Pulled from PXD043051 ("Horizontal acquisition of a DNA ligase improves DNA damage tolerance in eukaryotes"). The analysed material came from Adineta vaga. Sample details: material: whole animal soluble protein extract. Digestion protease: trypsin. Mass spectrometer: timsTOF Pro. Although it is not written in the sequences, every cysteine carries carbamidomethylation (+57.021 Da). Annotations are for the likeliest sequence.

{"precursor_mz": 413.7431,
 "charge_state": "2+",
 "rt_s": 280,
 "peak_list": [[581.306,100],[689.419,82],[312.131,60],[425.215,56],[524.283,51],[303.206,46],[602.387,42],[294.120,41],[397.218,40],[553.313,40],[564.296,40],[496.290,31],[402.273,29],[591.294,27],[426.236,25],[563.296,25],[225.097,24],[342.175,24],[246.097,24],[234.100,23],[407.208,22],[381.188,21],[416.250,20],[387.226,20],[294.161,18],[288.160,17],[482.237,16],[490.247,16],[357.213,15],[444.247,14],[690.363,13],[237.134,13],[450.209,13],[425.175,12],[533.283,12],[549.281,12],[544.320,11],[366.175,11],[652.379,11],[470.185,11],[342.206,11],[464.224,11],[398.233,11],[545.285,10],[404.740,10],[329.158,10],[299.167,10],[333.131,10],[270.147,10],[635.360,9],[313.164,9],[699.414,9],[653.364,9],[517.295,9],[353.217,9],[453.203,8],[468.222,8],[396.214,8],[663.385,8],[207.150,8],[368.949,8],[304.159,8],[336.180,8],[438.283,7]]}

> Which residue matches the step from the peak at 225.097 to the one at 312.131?
The step is 87.034; serine (S) has residue mass 87.032 and matches it.

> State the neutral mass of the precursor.
It is 825.472 Da, since (m/z − 1.00728) × 2 gives that value.

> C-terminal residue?
Lysine, written K.

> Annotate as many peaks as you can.
225.097 b2; 294.120 b3-H2O; 303.206 y3; 312.131 b3; 357.213 SIVG internal; 387.226 SSIV internal; 397.218 a4; 402.273 y4; 404.740 p-H2O 2+; 407.208 b4-H2O; 425.215 b4; 496.290 a5; 524.283 b5; 553.313 a6; 563.296 b6-H2O; 581.306 b6; 602.387 y6; 689.419 y7

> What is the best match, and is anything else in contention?
HSSIVGVK [99%]

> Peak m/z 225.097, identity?
The signal at m/z 225.097 is annotated b2: the first 2 residues (HS), charge 1+.

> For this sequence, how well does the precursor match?
The expected m/z is 413.7427, making the error +1.0 ppm.